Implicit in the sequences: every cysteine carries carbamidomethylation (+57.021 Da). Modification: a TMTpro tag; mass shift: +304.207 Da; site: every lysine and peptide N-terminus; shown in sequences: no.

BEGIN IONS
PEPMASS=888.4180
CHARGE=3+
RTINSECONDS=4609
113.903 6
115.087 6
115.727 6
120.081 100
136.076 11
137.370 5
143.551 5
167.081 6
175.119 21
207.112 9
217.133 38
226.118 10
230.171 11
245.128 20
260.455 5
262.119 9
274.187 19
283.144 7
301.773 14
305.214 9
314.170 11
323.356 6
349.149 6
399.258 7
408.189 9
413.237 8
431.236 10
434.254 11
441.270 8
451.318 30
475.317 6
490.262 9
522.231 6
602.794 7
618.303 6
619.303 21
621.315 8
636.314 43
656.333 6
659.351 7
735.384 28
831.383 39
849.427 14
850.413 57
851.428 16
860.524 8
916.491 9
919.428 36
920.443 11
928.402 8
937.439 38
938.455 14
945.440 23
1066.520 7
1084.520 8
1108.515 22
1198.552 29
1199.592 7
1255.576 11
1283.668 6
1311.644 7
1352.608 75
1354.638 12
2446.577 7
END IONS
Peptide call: ESDVDSFNLPFYNPDESEVR, secure, 99%
Chemical formula: C111[13C]7H172N26[15N]2O42
Calculated mass: 2662.2359 Da
Backbone bonds with an ion: 13 of 19
Neutral mass: 2662.232 Da
Peaks accounted for: 120.081 -> imm F, 136.076 -> imm Y, 175.119 -> y1, 217.133 -> int(PF-CO), 245.128 -> int(PF), 262.119 -> int(FN), 274.187 -> y2, 305.214 -> whole tag, 349.149 -> int(SFN), 408.189 -> int(PFY), 434.254 -> b1, 490.262 -> y4, 522.231 -> int(PFYN), 618.303 -> b3-H2O, 619.303 -> y5, 636.314 -> b3, 735.384 -> b4, 831.383 -> y7, 850.413 -> b5, 919.428 -> b6-H2O, 928.402 -> y8-NH3, 937.439 -> b6, 1084.520 -> b7, 1198.552 -> b8, 1311.644 -> b9, 1352.608 -> y11

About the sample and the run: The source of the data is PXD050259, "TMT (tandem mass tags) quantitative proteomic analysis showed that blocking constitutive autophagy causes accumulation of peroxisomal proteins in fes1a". This one is from Arabidopsis thaliana. Digestion protease: trypsin. Run on Q Exactive HF, fragmented with HCD.